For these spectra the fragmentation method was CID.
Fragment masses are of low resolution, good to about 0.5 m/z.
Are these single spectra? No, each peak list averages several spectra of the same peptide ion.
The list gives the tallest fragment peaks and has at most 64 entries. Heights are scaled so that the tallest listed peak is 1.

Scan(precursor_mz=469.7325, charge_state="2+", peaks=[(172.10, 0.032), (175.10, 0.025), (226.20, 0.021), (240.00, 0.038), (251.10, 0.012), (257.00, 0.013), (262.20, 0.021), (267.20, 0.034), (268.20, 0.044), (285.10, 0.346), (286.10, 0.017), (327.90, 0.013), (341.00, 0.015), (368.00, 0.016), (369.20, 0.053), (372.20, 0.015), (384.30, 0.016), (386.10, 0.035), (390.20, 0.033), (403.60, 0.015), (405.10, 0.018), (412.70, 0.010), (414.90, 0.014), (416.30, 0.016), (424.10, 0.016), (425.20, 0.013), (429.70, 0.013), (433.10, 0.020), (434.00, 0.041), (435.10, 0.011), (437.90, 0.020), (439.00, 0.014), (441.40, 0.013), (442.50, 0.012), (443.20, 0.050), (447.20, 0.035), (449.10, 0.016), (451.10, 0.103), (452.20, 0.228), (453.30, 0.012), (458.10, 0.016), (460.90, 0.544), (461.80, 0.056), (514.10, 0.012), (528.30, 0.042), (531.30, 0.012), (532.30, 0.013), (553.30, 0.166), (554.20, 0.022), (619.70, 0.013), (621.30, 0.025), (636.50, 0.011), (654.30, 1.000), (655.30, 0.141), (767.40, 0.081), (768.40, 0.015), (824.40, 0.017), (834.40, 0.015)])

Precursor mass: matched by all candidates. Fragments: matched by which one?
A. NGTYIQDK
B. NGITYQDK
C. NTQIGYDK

Pick B, NGITYQDK. In terms of matched b and y ions, the counts are 7 for A, 12 for B and 5 for C.

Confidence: very strong, 99%
Identified fragments: 172.10 (b2), 262.20 (y2), 267.20 (b3-H2O), 268.20 (b3-NH3), 285.10 (b3), 369.20 (b4-NH3), 386.10 (b4), 390.20 (y3), 460.90 (precursor-H2O(2+)), 553.30 (y4), 554.20 (y4 isotope), 654.30 (y5), 655.30 (y5 isotope), 767.40 (y6), 768.40 (y6 isotope)